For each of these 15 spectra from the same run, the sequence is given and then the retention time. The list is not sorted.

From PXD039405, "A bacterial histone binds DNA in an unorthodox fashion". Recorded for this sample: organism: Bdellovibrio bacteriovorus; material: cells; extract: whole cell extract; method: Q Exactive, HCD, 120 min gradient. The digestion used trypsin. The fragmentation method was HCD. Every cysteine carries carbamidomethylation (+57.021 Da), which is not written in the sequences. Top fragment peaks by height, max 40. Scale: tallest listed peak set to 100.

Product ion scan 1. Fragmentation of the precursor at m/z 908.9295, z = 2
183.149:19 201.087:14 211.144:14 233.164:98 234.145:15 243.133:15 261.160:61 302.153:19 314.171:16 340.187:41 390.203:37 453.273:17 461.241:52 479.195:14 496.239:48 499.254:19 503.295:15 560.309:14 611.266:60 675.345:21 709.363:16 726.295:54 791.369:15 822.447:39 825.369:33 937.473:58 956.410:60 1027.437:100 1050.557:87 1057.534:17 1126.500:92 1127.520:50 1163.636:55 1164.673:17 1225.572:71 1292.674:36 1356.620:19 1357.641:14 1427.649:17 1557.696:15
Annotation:
201.087: int(EA)
233.164: a(2)
234.145: y(2)
243.133: int(LE)
261.160: b(2)
302.153: int(AMV)
314.171: int(LEA)
390.203: b(3)
461.241: b(4)
496.239: y(4)
611.266: y(5)
726.295: y(6)
825.369: y(7)
956.410: y(8)
1027.437: y(9)
1126.500: y(10)
1225.572: y(11)
1356.620: y(12)
1427.649: y(13)
Possible peptides:
  FLEAMVVAMVDDFDSK	0.99
Probable co-eluting peptide: SLDPLEILDITTANFR, charge 2, m/z 909.49; its peaks: y(6) 709.363, y(7) 822.447, y(8) 937.473, y(9) 1050.557, y(10) 1163.636
Elution time: 143.6 minutes

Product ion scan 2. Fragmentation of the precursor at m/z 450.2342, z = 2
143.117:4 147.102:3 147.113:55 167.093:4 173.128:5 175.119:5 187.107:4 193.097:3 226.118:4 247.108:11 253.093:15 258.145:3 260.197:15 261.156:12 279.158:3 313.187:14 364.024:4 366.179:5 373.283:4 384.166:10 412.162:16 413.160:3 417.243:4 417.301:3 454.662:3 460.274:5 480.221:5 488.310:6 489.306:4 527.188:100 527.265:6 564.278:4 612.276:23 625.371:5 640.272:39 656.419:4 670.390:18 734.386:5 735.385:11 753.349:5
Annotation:
147.113: y(1)
247.108: a(2)
253.093: int(HD)
260.197: y(2)
313.187: y(5)++
366.179: int(HDL)
373.283: y(3)
384.166: a(3)
412.162: b(3)
488.310: y(4)
527.188: b(4)
612.276: a(5)
625.371: y(5)
640.272: b(5)
753.349: b(6)
Possible peptides:
  [-17.0265]-QYHDLIK	0.99
Elution time: 72.5 minutes

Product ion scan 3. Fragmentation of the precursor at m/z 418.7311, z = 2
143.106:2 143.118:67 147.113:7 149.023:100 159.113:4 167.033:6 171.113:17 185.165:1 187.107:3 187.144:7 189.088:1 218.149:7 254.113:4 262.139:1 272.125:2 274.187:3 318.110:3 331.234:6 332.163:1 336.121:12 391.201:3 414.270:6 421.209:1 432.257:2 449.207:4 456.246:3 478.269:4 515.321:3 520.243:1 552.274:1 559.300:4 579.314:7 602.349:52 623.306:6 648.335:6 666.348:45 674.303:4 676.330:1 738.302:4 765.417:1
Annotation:
143.118: a(2)
147.113: y(1)
159.113: int(VS-CO)
171.113: b(2)
187.107: int(VS)
189.088: int(ST)
218.149: y(2)
318.110: int(STM[+15.9949]-H2O)
331.234: y(3)
332.163: int(M[+15.9949]IA)
336.121: int(STM[+15.9949])
414.270: y(4)-CH4SO
449.207: int(STM[+15.9949]I)
478.269: y(4)
515.321: y(5)-CH4SO
579.314: y(5)
602.349: y(6)-CH4SO
648.335: y(6)-H2O
666.348: y(6)
765.417: y(7)
Possible peptides:
  AVSTM[+15.9949]IAK	0.99
Elution time: 40.7 minutes

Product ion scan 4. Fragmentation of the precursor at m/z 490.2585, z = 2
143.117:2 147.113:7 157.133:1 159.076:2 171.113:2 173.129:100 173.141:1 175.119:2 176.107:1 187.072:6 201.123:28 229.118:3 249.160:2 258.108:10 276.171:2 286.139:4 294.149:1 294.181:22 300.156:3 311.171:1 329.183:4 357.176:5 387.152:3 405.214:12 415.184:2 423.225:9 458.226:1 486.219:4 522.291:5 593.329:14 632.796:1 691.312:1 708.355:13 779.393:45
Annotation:
143.117: int(AV-CO)
147.113: y(1)
159.076: int(AD-CO)
171.113: int(AV)
173.129: a(2)
187.072: int(AD)
201.123: b(2)
229.118: int(VE)
258.108: int(ADA)
276.171: y(2)-H2O
286.139: int(DAV)
294.181: y(2)
300.156: int(LAD)
357.176: int(ADAV)
405.214: y(3)-H2O
415.184: int(DAVE)
423.225: y(3)
458.226: b(5)
522.291: y(4)
593.329: y(5)
708.355: y(6)
779.393: y(7)
Possible peptides:
  SLADAVEFK	0.99
Elution time: 92.5 minutes

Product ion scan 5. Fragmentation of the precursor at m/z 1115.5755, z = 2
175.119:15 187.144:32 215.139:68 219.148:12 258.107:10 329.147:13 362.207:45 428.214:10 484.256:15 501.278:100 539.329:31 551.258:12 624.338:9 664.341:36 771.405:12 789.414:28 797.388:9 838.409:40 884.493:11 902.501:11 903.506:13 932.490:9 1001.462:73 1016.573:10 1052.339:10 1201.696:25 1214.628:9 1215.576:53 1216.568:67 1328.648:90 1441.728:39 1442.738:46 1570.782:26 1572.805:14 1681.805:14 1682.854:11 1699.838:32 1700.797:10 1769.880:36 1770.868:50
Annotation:
175.119: y(1)
187.144: a(2)
215.139: b(2)
258.107: int(QE)
329.147: int(AQE)
362.207: b(3)
428.214: int(VAQE)
484.256: y(4)-NH3
501.278: y(4)
664.341: y(5)
771.405: b(7)-H2O
789.414: b(7)
838.409: y(7)
884.493: b(8)-H2O
902.501: b(8)
1001.462: y(8)
1215.576: y(10)
1328.648: y(11)
1441.728: y(12)
1442.738: y(12) isotope
1570.782: y(13)
1681.805: y(14)-NH3
1769.880: y(15)
Possible peptides:
  TLFVAQEILVDYSSYPTQR	0.99
Elution time: 133.3 minutes

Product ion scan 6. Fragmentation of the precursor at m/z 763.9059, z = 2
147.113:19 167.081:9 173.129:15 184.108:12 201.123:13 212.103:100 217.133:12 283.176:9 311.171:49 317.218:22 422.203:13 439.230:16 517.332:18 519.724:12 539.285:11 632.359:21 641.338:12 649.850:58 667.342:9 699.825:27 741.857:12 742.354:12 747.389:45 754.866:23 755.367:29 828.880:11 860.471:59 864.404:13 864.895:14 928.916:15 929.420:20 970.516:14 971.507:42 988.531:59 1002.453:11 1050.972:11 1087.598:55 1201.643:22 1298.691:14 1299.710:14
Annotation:
147.113: y(1)
184.108: int(PN-CO)
201.123: a(2)
212.103: int(PN)
311.171: int(PNV)
317.218: y(3)
422.203: b(4)-H2O
439.230: int(PNVQ)
517.332: y(5)
539.285: b(5)
632.359: y(6)
641.338: y(12)-NH3++
649.850: y(12)++
667.342: b(6)
747.389: y(7)
860.471: y(8)
970.516: y(9)-H2O
971.507: y(9)-NH3
988.531: y(9)
1087.598: y(10)
1201.643: y(11)
1298.691: y(12)
Possible peptides:
  LDPNVQLDDSIGIK	0.99
Elution time: 110.7 minutes

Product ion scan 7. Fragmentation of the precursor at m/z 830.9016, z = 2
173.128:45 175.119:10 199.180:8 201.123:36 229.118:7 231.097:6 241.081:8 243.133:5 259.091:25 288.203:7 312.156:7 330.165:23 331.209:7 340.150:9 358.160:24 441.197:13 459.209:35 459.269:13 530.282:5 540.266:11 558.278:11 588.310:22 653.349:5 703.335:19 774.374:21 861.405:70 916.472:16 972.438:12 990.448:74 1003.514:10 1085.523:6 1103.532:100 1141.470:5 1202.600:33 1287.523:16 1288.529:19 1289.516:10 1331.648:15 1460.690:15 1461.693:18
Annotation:
173.128: a(2)
175.119: y(1)
201.123: b(2)
229.118: int(VE)
231.097: int(EE-CO)
241.081: int(EE-H2O)
243.133: int(LE)
259.091: int(EE)
312.156: b(3)-H2O
330.165: b(3)
331.209: y(3)
340.150: int(VEE-H2O)
358.160: int(VEE)
441.197: b(4)-H2O
459.209: b(4)
459.269: y(4)
530.282: a(5)
540.266: b(5)-H2O
558.278: b(5)
588.310: y(5)
653.349: b(6)-H2O
703.335: y(6)
774.374: y(7)
861.405: y(8)
972.438: y(9)-H2O
990.448: y(9)
1085.523: y(10)-H2O
1103.532: y(10)
1202.600: y(11)
1331.648: y(12)
1460.690: y(13)
1461.693: y(13) isotope
Possible peptides:
  TVEEVLESADEQGVR	0.99
Elution time: 99.3 minutes

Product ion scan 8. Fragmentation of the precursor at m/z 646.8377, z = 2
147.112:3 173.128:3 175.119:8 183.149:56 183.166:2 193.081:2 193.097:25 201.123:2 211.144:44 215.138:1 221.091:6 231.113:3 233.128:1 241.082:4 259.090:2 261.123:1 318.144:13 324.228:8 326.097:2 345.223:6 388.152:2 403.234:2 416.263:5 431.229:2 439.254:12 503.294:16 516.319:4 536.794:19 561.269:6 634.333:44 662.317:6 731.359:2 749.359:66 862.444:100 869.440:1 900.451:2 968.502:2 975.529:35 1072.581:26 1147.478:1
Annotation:
175.119: y(1)
183.149: int(PL-CO)
193.097: a(2)
211.144: int(PL)
221.091: b(2)
233.128: int(YP-CO)
261.123: int(YP)
318.144: b(3)
324.228: int(PLL)
345.223: y(3)
403.234: a(4)
416.263: y(4)
431.229: b(4)
439.254: int(PLLD)
503.294: y(5)
536.794: y(10)++
634.333: y(6)
749.359: y(7)
862.444: y(8)
975.529: y(9)
1072.581: y(10)
Possible peptides:
  GYPLLDMSAGLR	0.99
Elution time: 124.4 minutes

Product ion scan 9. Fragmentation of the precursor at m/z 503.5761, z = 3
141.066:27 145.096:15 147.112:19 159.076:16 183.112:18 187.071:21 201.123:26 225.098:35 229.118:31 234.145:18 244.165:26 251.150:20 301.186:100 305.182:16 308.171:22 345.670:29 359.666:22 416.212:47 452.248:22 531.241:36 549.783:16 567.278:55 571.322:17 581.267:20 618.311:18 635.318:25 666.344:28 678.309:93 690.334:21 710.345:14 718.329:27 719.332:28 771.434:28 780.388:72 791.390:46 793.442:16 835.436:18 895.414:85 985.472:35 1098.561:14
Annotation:
147.112: y(1)
159.076: a(2)
187.071: b(2)
225.098: int(SH)
244.165: y(2)
251.150: int(HL)
301.186: y(3)
308.171: int(HLG)
359.666: b(7)++
416.212: y(4)
531.241: y(5)
549.783: y(10)++
581.267: b(6)
618.311: y(11)++
678.309: y(6)
690.334: a(7)
718.329: b(7)
719.332: y(13)++
791.390: y(7)
985.472: y(9)
1098.561: y(10)
Possible peptides:
  ADSHLGHLFDDGPK	0.99
Elution time: 67.8 minutes

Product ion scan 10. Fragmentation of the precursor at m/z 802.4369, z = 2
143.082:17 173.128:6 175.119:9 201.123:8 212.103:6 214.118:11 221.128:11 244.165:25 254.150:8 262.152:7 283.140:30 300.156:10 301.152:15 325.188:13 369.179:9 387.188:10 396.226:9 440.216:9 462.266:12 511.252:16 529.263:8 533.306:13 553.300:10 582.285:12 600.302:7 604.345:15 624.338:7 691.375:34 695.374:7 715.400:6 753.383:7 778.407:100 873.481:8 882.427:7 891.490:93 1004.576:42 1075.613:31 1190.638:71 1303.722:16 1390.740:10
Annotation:
143.082: b(2)
173.128: int(SI-CO)
175.119: y(1)
201.123: int(SI)
214.118: b(3)
262.152: y(2)
283.140: b(4)-H2O
300.156: int(IDA)
301.152: b(4)
387.188: int(ASID)
396.226: b(5)-H2O
462.266: y(4)
511.252: b(6)-H2O
529.263: b(6)
533.306: y(5)
582.285: b(7)-H2O
600.302: b(7)
604.345: y(6)
691.375: y(7)
695.374: b(8)-H2O
778.407: y(8)
873.481: y(9)-H2O
891.490: y(9)
1004.576: y(10)
1075.613: y(11)
1190.638: y(12)
1303.722: y(13)
Possible peptides:
  AAASIDALLSSAASLSR	0.99
Elution time: 130.0 minutes

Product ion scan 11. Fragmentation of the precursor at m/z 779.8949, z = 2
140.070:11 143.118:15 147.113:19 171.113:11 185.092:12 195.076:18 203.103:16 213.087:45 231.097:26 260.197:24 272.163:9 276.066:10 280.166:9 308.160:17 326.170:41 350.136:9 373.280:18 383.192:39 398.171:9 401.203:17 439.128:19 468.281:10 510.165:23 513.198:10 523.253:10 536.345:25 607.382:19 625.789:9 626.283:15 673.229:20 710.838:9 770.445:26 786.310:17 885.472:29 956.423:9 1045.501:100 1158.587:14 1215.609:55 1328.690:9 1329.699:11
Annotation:
143.118: int(LG-CO)
147.113: y(1)
171.113: int(LG)
203.103: a(2)
213.087: b(2)-H2O
231.097: b(2)
260.197: y(2)
276.066: int(CD)
326.170: b(3)-H2O
350.136: int(DYA)
373.280: y(3)
383.192: b(4)-H2O
398.171: int(YAY)
401.203: b(4)
439.128: int(CDY)
510.165: int(CDYA)
513.198: int(DYAY)
523.253: y(8)++
536.345: y(4)
607.382: y(5)
770.445: y(6)
885.472: y(7)
1045.501: y(8)
1158.587: y(9)
1215.609: y(10)
1328.690: y(11)
1329.699: y(11) isotope
Possible peptides:
  ETLGICDYAYILK	0.99
Elution time: 126.9 minutes

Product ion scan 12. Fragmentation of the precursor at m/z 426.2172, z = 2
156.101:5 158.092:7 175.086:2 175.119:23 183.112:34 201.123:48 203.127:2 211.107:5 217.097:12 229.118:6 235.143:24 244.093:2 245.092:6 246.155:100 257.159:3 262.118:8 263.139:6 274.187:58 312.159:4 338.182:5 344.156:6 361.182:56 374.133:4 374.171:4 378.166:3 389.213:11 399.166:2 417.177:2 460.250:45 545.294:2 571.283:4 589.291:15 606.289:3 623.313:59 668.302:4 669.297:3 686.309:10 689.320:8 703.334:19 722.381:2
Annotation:
158.092: y(1)-NH3
175.119: y(1)
201.123: a(2)
211.107: b(2)-H2O
229.118: b(2)
235.143: int(VY-CO)
246.155: y(2)
263.139: int(VY)
312.159: y(5)++
344.156: y(3)-NH3
361.182: y(3)
374.171: b(3)-H2O
378.166: int(YVD)
460.250: y(4)
623.313: y(5)
722.381: y(6)
Possible peptides:
  EVYVDAR	0.99
Elution time: 48.1 minutes

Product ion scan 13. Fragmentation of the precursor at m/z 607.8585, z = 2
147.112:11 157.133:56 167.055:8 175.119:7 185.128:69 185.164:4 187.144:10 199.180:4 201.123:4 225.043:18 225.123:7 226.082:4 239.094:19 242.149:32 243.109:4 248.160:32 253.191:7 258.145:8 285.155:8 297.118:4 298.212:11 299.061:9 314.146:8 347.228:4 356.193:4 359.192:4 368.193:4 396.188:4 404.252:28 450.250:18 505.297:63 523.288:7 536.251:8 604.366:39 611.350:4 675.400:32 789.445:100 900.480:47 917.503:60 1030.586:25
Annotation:
147.112: y(1)
157.133: a(2)
185.128: b(2)
201.123: int(VT)
242.149: int(IQ)
243.109: int(QN)
248.160: y(2)
258.145: int(VTG)
285.155: int(NAV)
298.212: b(3)
314.146: int(QNA)
347.228: y(3)
356.193: int(IQN)
359.192: int(TGVT)
404.252: y(4)
450.250: y(9)-H2O++
505.297: y(5)
523.288: b(5)-NH3
604.366: y(6)
611.350: b(6)
675.400: y(7)
789.445: y(8)
900.480: y(9)-NH3
917.503: y(9)
1030.586: y(10)
Possible peptides:
  ALIQNAVTGVTK	0.99
Elution time: 78.5 minutes

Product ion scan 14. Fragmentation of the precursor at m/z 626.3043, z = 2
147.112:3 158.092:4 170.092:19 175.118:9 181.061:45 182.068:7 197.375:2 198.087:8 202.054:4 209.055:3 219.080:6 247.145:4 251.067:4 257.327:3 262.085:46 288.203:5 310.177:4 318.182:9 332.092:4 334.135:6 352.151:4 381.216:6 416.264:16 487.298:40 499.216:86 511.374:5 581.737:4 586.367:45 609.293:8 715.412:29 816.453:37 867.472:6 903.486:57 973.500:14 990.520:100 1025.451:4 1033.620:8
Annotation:
158.092: y(1)-NH3
175.118: y(1)
198.087: b(2)-CH4SO
262.085: b(2)
288.203: y(2)
332.092: b(3)-NH3
416.264: y(3)
487.298: y(4)
586.367: y(5)
715.412: y(6)
816.453: y(7)
903.486: y(8)
973.500: y(9)-NH3
990.520: y(9)
Possible peptides:
  NM[+15.9949]SSTEVAQIR	0.99
Elution time: 50.5 minutes

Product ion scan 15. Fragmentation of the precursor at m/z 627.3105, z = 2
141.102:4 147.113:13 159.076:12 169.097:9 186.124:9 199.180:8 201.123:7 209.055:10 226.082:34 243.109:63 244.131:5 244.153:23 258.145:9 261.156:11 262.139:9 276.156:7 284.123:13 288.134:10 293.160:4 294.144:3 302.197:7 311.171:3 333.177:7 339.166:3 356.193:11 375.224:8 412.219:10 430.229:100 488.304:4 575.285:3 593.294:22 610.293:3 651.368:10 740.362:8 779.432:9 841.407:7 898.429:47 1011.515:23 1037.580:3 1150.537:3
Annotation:
141.102: int(PA-CO)
147.113: y(1)
159.076: int(GT)
169.097: int(PA)
226.082: b(2)-NH3
243.109: b(2)
244.131: y(2)-H2O
262.139: y(2)
284.123: int(PAD)
333.177: y(3)
339.166: b(3)-NH3
356.193: b(3)
412.219: y(4)-H2O
430.229: y(4)
575.285: y(5)-H2O
593.294: y(5)
740.362: y(6)
841.407: y(7)
898.429: y(8)
1011.515: y(9)
Possible peptides:
  NQIGTFYPADK	0.99
Elution time: 79.5 minutes